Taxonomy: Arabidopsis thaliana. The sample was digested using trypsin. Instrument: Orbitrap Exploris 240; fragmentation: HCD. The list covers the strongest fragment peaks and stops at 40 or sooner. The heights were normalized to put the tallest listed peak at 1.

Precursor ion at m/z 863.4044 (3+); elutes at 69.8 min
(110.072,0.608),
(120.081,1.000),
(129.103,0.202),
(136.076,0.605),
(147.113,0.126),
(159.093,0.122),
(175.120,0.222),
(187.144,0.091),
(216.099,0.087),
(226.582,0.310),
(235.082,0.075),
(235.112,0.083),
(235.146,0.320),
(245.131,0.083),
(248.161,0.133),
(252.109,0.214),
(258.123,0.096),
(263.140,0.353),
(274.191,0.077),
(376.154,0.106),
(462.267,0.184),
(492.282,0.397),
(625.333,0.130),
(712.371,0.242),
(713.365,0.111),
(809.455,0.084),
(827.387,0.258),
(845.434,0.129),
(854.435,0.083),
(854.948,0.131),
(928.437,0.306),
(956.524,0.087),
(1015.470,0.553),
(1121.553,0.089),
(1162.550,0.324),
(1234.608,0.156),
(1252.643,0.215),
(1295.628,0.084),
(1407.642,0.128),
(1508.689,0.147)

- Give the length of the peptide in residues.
  It contains 24 residues.

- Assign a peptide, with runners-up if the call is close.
  YVIAMGAC[+57.0215]TITGGMFSTDSYSTVR
Assignment confidence: almost certain, 99%

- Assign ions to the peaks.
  {"F immonium": 120.081, "Y immonium": 136.076, "y1": 175.120, "int TGG": 216.099, "a2": 235.146, "b2-H2O": 245.131, "b2": 263.140, "y2": 274.191, "y4": 462.267, "y5": 625.333, "y6": 712.371, "y7": 827.387, "y8": 928.437, "y9": 1015.470, "y10": 1162.550, "b13": 1295.628, "y13": 1407.642, "y14": 1508.689}

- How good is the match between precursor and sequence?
  A theoretical m/z of 863.3992 puts the error at +6.1 ppm.

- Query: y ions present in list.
  y1, y2, y4, y5, y6, y7, y8, y9, y10, y13 and y14.

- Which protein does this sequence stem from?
  NAD(P)H-quinone oxidoreductase subunit K, chloroplastic (ndhK, P56756), residues 101 to 124.